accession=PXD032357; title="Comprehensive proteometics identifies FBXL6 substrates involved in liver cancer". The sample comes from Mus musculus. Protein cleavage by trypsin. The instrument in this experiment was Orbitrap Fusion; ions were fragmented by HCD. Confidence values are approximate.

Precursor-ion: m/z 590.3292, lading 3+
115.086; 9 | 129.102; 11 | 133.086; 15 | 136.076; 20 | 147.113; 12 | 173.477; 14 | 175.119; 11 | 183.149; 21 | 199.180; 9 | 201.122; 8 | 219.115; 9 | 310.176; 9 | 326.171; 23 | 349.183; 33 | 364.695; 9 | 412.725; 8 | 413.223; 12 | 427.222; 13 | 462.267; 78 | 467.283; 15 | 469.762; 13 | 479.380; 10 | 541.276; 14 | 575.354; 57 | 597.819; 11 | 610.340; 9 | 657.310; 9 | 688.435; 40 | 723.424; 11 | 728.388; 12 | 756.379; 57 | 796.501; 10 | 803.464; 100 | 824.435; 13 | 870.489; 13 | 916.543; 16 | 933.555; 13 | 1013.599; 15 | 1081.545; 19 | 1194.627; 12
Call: VGK[GG]HGYPIDLLLSSR (0.99)
Mods: a diglycine remnant of ubiquitin on K3
Monoisotopic mass: 1767.9632 Da
Matched intensity: 69%
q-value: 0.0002
From protein: Flavin-containing monooxygenase 5 (Fmo5, P97872)
Protein positions: 225-239
Taxon: Mus musculus
Measured neutral mass: 1767.966 Da
Residues the ladder does not order: V1-Y6
Labelled peaks: a2 (129.102), Imm-Y (136.076), y1 (175.119), LS internal (201.122), PID internal (326.171), y3 (349.183), b7++ (427.222), y4 (462.267), b9++ (541.276), y5 (575.354), b10++ (597.819), y6 (688.435), a6 (728.388), b6 (756.379), y7 (803.464), y8 (916.543), y9 (1013.599), b9 (1081.545), b10 (1194.627)